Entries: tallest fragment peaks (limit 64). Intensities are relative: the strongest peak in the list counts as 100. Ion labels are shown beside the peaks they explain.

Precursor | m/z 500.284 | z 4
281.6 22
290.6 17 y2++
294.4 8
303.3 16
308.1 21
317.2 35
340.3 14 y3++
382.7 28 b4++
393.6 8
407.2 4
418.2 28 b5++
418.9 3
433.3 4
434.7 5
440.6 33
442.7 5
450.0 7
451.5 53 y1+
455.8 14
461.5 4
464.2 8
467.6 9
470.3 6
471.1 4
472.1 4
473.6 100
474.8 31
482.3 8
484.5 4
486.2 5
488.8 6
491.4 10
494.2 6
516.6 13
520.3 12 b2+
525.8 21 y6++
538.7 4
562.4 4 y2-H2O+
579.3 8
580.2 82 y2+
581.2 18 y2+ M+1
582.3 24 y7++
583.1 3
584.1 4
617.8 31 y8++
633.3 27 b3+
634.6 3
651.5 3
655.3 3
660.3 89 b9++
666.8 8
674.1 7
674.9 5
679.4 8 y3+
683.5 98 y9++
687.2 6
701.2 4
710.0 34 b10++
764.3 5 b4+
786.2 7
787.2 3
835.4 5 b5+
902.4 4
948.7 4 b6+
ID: (tmtpro)-QSIMAIQNEVEK(tmtpro)
Chance of being right: 99%
Also possible: none close
Modifications: a TMTpro tag on the N-terminus and a TMTpro tag on K12; Elemental formula: C74[13C]14H150N18[15N]4O27S; Monoisotopic mass: 1997.1113 Da; Share of listed intensity explained: 56%; Bonds covered: 8 of 11; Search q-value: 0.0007

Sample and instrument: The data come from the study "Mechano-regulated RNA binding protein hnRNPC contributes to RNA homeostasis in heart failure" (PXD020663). The material is from Homo sapiens. The protease used was trypsin. Instrument: Orbitrap Fusion Lumos, CID. The fragment scans are low resolution (about ±0.5 m/z).